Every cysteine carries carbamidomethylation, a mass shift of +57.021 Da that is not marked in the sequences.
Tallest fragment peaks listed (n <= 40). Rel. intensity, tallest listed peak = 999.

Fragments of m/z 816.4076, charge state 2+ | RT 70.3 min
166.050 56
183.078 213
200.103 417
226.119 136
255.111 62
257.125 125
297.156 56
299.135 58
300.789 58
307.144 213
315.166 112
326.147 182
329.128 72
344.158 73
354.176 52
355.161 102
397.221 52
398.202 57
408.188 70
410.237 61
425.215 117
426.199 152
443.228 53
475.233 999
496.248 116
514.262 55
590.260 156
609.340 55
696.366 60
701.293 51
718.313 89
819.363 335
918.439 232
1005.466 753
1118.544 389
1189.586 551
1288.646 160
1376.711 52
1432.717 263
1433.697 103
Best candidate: AQGSVALSVTQDPACK
Confidence: 99%
Molecular formula: C67H114N20O25S; Bond coverage: 12 of 15; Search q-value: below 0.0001; Source protein: 3-hydroxyanthranilate 3,4-dioxygenase (Haao, P46953); Location: 267-282; Taxon: Rattus norvegicus; Precursor neutral mass: 1630.801 Da; Order taken from the database: A1-Q2, P13-A14, C15-K16
Fragment assignments:
307.144: y2
475.233: y4
590.260: y5
718.313: y6
819.363: y7
918.439: y8
1005.466: y9
1118.544: y10
1189.586: y11
1288.646: y12
1432.717: y14
200.103: b2
257.125: b3
344.158: b4
443.228: b5
514.262: b6
701.293: y6-17
183.078: b2-17
326.147: b4-18
425.215: b5-18
426.199: b5-17
496.248: b6-18
609.340: b7-18
696.366: b8-18
315.166: int GSVA
329.128: int PAC

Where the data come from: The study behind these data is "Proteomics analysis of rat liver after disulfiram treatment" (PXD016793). Source species: Rattus norvegicus. Sample conditions: strain: Sprague-Dawley; material: liver; treatment: none (standard diet alone); dose: 0 mg/kg body weight; medium: standard diet; time: 12 weeks. The proteins had been digested by trypsin. How were the spectra acquired? On Q Exactive, using HCD.